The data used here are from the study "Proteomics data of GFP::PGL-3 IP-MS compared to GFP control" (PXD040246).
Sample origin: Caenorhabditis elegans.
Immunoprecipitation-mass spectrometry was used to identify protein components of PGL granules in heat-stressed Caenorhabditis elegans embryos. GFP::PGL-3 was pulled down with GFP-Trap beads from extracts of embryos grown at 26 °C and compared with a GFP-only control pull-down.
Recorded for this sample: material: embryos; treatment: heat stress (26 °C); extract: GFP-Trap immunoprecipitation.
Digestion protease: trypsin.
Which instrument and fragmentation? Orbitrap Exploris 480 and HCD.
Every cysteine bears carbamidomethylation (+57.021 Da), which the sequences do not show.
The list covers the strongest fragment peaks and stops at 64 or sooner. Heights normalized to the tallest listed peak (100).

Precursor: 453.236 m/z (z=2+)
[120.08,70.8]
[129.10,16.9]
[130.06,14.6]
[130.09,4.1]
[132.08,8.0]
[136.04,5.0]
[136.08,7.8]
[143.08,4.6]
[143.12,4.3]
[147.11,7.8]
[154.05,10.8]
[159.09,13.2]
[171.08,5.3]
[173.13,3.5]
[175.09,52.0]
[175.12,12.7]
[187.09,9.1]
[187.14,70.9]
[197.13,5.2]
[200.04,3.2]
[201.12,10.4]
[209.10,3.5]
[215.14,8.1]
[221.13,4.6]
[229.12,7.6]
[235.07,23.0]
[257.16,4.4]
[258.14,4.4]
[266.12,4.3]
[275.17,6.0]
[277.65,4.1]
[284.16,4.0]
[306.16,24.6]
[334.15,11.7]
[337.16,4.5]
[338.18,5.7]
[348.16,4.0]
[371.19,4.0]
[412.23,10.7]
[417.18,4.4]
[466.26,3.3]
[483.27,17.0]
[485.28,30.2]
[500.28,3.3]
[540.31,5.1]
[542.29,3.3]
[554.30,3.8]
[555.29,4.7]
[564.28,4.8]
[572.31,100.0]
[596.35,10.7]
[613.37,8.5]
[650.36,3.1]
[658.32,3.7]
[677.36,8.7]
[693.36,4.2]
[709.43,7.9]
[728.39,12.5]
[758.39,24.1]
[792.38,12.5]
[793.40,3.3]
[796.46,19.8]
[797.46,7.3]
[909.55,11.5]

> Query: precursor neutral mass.
Applying (m/z − 1.00728) × 2 yields 904.457 Da.

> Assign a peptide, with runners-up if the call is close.
FWSPNVR (confidence 0.95)

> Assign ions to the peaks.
{"120.08": "immonium F", "159.09": "immonium W", "175.12": "y1", "257.16": "y2-NH3", "277.65": "y5-H2O^2+", "306.16": "a2", "334.15": "b2", "485.28": "y4", "554.30": "y5-H2O", "555.29": "y5-NH3", "572.31": "y5", "758.39": "y6"}